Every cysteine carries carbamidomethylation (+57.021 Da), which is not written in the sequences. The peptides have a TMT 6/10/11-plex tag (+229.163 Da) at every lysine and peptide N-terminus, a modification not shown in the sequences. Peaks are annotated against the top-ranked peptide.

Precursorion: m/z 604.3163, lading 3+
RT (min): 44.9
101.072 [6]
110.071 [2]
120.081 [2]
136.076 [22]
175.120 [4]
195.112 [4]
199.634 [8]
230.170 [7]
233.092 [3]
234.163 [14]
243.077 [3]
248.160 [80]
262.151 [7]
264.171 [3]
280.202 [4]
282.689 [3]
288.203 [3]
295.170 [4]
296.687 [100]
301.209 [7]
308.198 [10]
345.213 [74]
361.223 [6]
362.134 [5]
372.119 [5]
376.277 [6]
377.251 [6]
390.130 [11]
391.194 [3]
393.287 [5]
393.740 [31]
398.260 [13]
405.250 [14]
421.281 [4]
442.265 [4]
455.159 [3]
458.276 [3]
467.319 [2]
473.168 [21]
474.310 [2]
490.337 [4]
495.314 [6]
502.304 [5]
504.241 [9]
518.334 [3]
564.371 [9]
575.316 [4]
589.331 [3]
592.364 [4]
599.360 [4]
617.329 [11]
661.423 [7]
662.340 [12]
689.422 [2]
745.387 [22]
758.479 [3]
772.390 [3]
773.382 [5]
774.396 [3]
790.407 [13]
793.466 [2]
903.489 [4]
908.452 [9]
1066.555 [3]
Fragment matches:
175.120	y1 +R
262.151	y2 +S
391.194	y3 +E
575.316	y5 +AI
790.407	y7 +QS
903.489	y8 +L
1066.555	y9 +Y
504.241	b3 +CGG
617.329	b4 +I
745.387	b5 +Q
908.452	b6 +Y
772.390	y7-H2O
773.382	y7-NH3
589.331	a4
101.072	Imm-Q
136.076	Imm-Y
230.170	tag ion
ID: CGGIQYLQSAIESR
Posterior probability: 0.99
Mods: only the fixed ones | Elemental formula: C74[13C]4H128N21[15N]O25S | Theoretical neutral mass: 1809.9246 Da | Precursor mass error: +1.4 ppm | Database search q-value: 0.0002 | Observed mass: 1809.927 Da | Order not fixed by the main ion series: C1-G3, Q8-S9, A10-I11

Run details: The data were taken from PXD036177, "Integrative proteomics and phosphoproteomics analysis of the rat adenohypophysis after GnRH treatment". Origin (species): Rattus norvegicus. Sample conditions: material: adenohypophysis; multiplexed conditions: negative control and GnRH (gonadorelin) treated. Proteins were cut into peptides with trypsin. Setup: Q Exactive HF, HCD.